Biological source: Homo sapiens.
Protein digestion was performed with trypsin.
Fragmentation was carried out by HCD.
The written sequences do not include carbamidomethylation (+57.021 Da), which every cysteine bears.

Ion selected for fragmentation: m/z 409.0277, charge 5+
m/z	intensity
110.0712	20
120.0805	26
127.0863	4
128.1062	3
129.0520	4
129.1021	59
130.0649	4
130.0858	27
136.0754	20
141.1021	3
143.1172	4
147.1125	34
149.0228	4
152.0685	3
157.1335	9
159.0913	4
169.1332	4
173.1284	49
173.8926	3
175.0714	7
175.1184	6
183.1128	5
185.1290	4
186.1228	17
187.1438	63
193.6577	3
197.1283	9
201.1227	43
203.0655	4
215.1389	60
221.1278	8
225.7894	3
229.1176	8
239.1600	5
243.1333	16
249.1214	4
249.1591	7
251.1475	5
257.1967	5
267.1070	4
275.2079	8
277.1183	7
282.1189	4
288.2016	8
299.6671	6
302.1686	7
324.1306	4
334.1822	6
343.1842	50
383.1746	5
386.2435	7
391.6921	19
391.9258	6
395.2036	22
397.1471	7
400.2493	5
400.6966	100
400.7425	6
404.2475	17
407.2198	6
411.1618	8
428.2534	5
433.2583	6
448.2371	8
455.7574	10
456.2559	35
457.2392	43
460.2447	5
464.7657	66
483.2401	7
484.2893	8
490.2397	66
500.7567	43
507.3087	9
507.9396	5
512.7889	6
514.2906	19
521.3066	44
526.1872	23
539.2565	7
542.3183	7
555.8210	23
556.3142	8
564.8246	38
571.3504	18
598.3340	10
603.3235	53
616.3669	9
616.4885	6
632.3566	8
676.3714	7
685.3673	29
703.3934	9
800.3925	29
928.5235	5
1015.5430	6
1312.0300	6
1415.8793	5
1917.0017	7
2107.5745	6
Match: KKKWN(deam)LEISLDSGHEKK
Match confidence: 0.99
Next best: none in contention
Modified residues: deamidation on N5; Chemical formula: C91H149N25O28; Calculated monoisotopic mass: 2040.1004 Da; Error: +0.8 ppm; Intensity explained: 64%; Backbone bonds with an ion: 11 of 16; Protein match: Putative high affinity immunoglobulin gamma Fc receptor IB (FCGR1BP, Q92637); Protein positions: 226-242; Neutral mass: 2040.102 Da; Residues whose order the peaks leave open: K3-L6, G13-H14
Assignments: 147.1125 -> y(1) | 275.2079 -> y(2) | 404.2475 -> y(3) | 598.3340 -> y(5) | 299.6671 -> y(5)^2 | 685.3673 -> y(6) | 343.1842 -> y(6)^2 | 800.3925 -> y(7) | 400.6966 -> y(7)^2 | 457.2392 -> y(8)^2 | 500.7567 -> y(9)^2 | 257.1967 -> b(2) | 129.1021 -> b(2)^2 | 400.2493 -> b(6)^2 | 928.5235 -> b(7) | 464.7657 -> b(7)^2 | 521.3066 -> b(8)^2 | 564.8246 -> b(9)^2 | 130.0858 -> y(1)-NH3 | 386.2435 -> y(3)-H2O | 334.1822 -> y(6)-H2O^2 | 391.6921 -> y(7)-H2O^2 | 448.2371 -> y(8)-H2O^2 | 455.7574 -> b(7)-H2O^2 | 456.2559 -> b(7)-NH3^2 | 512.7889 -> b(8)-NH3^2 | 555.8210 -> b(9)-H2O^2 | 556.3142 -> b(9)-NH3^2 | 173.1284 -> IS-CO internal | 175.0714 -> DS-CO internal | 183.1128 -> IS-H2O internal | 201.1227 -> IS internal | 203.0655 -> DS internal | 215.1389 -> LE-CO internal | 229.1176 -> N(deam)L internal | 243.1333 -> LE internal | 267.1070 -> HE internal | 282.1189 -> SGH internal | 324.1306 -> GHE internal | 395.2036 -> HEK internal | 397.1471 -> DSGH internal | 411.1618 -> SGHE internal | 110.0712 -> immonium H | 159.0913 -> immonium W